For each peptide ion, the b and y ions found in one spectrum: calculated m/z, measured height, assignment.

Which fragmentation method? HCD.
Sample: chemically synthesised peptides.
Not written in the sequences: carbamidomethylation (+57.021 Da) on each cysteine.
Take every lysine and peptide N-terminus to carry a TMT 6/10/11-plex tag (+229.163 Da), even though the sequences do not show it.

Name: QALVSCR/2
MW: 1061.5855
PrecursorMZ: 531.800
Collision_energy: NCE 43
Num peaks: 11
175.119 100 y1
335.150 6 y2
358.229 28 b1
422.182 8 y3
429.266 41 b2
521.250 7 y4
542.350 47 b3
634.334 8 y5
641.418 15 b4
705.371 15 y6
728.450 6 b5

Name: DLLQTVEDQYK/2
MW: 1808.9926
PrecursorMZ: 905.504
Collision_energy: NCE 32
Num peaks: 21
345.197 74 b1
376.276 55 y1
458.281 74 b2
539.339 33 y2
571.365 85 b3
667.398 100 y3
699.424 69 b4
733.409 2 y10^2
782.425 44 y4
800.472 45 b5
899.540 31 b6
911.467 52 y5
1010.536 40 y6
1028.583 26 b7
1111.583 61 y7
1143.609 72 b8
1239.642 37 y8
1271.668 19 b9
1352.726 30 y9
1434.731 14 b10
1465.810 19 y10

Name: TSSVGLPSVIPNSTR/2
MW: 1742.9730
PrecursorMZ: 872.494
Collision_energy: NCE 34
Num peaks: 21
175.119 30 y1
276.167 6 y2
331.218 39 b1
363.199 6 y3
418.250 22 b2
505.282 46 b3
574.294 57 y5
604.350 34 b4
661.372 74 b5
687.378 12 y6
774.456 100 b6
786.447 9 y7
958.541 14 b8
970.532 94 y9
1057.609 22 b9
1083.616 10 y10
1140.637 41 y11
1170.693 22 b10
1239.706 11 y12
1326.738 6 y13
1413.770 17 y14

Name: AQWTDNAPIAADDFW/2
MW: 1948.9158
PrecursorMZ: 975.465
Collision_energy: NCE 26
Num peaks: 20
205.097 17 y1
301.207 9 b1
352.166 28 y2
429.266 7 b2
467.193 2 y3
582.219 3 y4
615.345 8 b3
716.393 7 b4
724.294 16 y6
831.420 12 b5
934.430 21 y8
945.463 17 b6
1005.468 2 y9
1016.500 100 b7
1113.553 2 b8
1226.637 34 b9
1297.674 13 b10
1368.711 7 b11
1483.738 3 b12
1598.765 4 b13

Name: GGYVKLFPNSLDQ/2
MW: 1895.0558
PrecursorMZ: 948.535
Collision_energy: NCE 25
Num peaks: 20
147.076 2 y1
262.103 3 y2
287.192 2 b1
462.219 1 y4
507.276 3 b3
538.847 6 b6^2
606.345 5 b4
612.381 32 b7^2
660.908 2 b8^2
673.315 33 y6
717.929 12 b9^2
761.445 17 b10^2
817.987 32 b11^2
820.384 10 y7
875.501 100 b12^2
933.468 1 y8
963.603 5 b5
1076.687 8 b6
1223.755 15 b7
1290.725 2 y9

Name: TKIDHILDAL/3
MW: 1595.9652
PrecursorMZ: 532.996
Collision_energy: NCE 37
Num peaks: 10
132.102 5 y1
203.139 6 y2
344.742 1 b2^2
401.284 2 b3^2
458.797 100 b4^2
583.869 17 b6^2
640.411 3 b7^2
697.924 11 b8^2
733.443 1 b9^2
916.587 2 b4

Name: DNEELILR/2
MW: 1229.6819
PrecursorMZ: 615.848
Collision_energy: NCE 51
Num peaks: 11
175.119 100 y1
288.203 13 y2
345.197 37 b1
401.287 7 y3
459.240 37 b2
514.371 11 y4
588.283 90 b3
643.414 4 y5
717.325 86 b4
830.409 9 b5
886.499 6 y7

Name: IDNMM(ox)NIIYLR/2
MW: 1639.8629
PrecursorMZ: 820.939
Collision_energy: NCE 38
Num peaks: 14
175.119 100 y1
288.203 12 y2
343.254 46 b1
451.266 15 y3
458.281 90 b2
564.350 11 y4
572.324 39 b3
677.434 7 y5
703.365 36 b4
791.477 13 y6
850.400 5 b5
964.443 12 b6
1077.527 5 b7
1190.611 2 b8

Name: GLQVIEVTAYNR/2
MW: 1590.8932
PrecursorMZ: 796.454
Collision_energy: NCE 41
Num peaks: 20
175.119 56 y1
287.192 61 b1
289.162 9 y2
400.276 46 b2
452.225 7 y3
523.262 12 y4
528.334 100 b3
624.310 12 y5
627.403 93 b4
723.378 28 y6
740.487 41 b5
852.421 13 y7
869.529 57 b6
965.505 19 y8
968.598 13 b7
1064.573 13 y9
1069.646 7 b8
1140.683 2 b9
1192.632 10 y10
1305.716 4 y11